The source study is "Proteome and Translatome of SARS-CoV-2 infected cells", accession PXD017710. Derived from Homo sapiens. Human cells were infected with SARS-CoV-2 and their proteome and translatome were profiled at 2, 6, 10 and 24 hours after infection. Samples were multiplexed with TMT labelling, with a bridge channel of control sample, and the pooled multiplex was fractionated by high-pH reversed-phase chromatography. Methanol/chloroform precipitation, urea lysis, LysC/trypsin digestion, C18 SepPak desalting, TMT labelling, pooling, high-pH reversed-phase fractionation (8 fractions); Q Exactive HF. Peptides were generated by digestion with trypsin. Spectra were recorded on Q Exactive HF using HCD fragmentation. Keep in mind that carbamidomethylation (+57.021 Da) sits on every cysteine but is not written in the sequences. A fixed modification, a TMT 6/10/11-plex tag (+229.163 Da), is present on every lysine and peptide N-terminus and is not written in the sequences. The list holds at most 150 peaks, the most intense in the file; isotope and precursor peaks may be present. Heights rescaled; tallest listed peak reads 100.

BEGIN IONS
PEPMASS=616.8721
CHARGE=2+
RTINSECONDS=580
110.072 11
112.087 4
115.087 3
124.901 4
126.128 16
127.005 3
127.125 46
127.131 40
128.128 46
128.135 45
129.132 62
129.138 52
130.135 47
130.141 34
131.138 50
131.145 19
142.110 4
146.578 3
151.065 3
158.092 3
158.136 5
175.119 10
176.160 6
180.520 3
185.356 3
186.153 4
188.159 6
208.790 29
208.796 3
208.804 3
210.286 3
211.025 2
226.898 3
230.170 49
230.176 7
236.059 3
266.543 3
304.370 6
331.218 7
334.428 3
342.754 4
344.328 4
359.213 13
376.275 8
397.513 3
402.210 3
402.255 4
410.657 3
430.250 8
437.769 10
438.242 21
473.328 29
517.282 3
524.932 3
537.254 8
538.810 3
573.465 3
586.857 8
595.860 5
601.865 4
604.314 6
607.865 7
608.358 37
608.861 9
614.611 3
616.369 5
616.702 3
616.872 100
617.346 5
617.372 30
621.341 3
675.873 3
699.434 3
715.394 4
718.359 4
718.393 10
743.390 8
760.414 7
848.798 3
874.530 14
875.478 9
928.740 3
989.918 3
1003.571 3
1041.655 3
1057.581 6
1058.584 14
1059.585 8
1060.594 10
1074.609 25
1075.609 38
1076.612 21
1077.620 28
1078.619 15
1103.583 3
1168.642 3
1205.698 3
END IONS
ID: EASSRPK
Probability: 0.98
Competing matches: none
Mods: only the fixed ones
Matched intensity: 64%
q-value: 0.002
Residues whose order the peaks leave open: none
Explained peaks:
- prec++, 616.872
- reporter ion, 129.132
- reporter ion, 129.138
- reporter ion, 131.138
- tag ion, 230.170
- reporter ion, 130.135
- reporter ion, 127.125
- reporter ion, 128.128
- reporter ion, 128.135
- reporter ion, 127.131
- prec-NH3++, 608.358
- reporter ion, 130.141
- prec++ 13C, 617.372
- y(2), 473.328
- reporter ion, 131.145
- reporter ion, 126.128
- y(6), 874.530
- b(1), 359.213
- y(6)++, 437.769
- prec-NH3++ 13C, 608.861
- b(2), 430.250
- b(5)-NH3, 743.390
- y(1), 376.275
- b(5), 760.414
- a(1), 331.218
- prec-H2O++, 607.865
- b(4), 604.314
- imm(R-NH3), 112.087
- y(4)-NH3, 699.434
- int ASSR, 402.210
- b(3), 517.282